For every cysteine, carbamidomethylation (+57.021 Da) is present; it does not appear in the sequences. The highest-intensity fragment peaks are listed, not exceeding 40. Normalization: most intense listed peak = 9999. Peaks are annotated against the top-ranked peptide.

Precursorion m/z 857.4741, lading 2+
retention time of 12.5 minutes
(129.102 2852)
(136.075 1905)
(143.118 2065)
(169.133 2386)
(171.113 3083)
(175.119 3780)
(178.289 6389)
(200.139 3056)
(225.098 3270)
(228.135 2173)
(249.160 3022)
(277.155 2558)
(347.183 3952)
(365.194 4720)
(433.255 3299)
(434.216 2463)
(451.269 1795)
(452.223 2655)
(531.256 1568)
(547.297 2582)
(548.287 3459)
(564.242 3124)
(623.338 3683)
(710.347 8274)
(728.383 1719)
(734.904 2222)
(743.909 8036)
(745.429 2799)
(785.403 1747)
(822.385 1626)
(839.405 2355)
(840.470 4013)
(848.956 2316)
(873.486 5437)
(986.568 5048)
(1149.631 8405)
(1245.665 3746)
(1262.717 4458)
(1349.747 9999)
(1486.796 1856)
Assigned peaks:
Imm-Y 136.075
y1 175.119
a2 200.139
internal HS 225.098
b2 228.135
internal LY-CO 249.160
internal LY 277.155
b3-H2O 347.183
b3 365.194
b4-H2O 434.216
b4 452.223
b5-H2O 547.297
b5-NH3 548.287
y12-H2O++ 734.904
y12++ 743.909
y6 745.429
precursor-NH3++ 848.956
y7 873.486
y8 986.568
y9 1149.631
y10 1262.717
y11 1349.747
y12 1486.796
Best hit: NIHSLYLQSNKIQR
Estimated probability: 99%
Mods: none | Chemical formula: C75H124N24O22 | Calculated monoisotopic mass: 1712.9322 Da | Precursor error: +0.8 ppm | Backbone bonds with an ion: 8 of 13 | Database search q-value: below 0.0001 | Source protein: Leucine-rich repeat-containing protein 46 (Lrrc46, Q9DAP0) | Protein positions: 71-84 | Species: Mus musculus | Residues the ladder does not order: N1-I2, S9-Q13

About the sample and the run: Sampled organism(s): Mus musculus. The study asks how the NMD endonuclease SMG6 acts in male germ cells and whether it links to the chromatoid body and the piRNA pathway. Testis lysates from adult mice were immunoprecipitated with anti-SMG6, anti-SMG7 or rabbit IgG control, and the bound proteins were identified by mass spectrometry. Sample details: material: chromatoid body from testis; genotype: Smg6 germ-cell conditional knockout (Ngn3-Cre); extract: DDX4 immunoprecipitation (chromatoid body isolation). Protease used: trypsin. Acquisition: HCD on LTQ Orbitrap Elite.